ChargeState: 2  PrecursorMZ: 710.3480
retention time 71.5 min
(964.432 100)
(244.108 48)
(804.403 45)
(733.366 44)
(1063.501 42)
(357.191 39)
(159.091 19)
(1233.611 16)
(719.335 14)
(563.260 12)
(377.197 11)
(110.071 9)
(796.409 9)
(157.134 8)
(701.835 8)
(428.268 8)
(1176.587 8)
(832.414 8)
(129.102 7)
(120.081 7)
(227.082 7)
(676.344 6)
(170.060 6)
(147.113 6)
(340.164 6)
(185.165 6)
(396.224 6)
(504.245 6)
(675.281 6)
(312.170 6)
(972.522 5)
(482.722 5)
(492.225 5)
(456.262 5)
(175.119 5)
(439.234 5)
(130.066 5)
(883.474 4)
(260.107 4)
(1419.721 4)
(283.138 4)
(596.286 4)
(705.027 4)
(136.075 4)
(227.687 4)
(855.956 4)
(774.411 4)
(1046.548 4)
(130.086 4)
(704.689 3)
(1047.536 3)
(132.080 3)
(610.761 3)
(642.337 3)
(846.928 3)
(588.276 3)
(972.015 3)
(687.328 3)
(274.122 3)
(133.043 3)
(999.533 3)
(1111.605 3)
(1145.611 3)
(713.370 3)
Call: WGLVC[+57.0215]AGLADMAR, very strong
PTMs: carbamidomethylation on C5 | Elemental formula: C61H98N18O17S2 | Cleavages seen: 11 of 12 | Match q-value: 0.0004 | Source protein: Mitochondrial pyruvate carrier 2 (MPC2, O95563) | Residues: 50-62 | Species: Homo sapiens | Neutral mass: 1418.681 Da
Fragment matches:
175.12,y1
377.20,y3
492.23,y4
563.26,y5
676.34,y6
733.37,y7
804.40,y8
964.43,y9
482.72,y9^2
1063.50,y10
1176.59,y11
1233.61,y12
244.11,b2
357.19,b3
456.26,b4
687.33,b6
428.27,a4
701.84,parent-NH3^2
260.11,int VC[+57.0215]
133.04,immonium C(cam)
159.09,immonium W

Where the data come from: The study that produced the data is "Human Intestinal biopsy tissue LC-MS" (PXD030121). Biological source: Homo sapiens. The sample: material: colon biopsy tissue; clinical group: severe ulcerative colitis; treatment: none (no infliximab history). Proteins were digested with trypsin. The peptide ions were fragmented by HCD; the mass spectrometer was Orbitrap Exploris 480.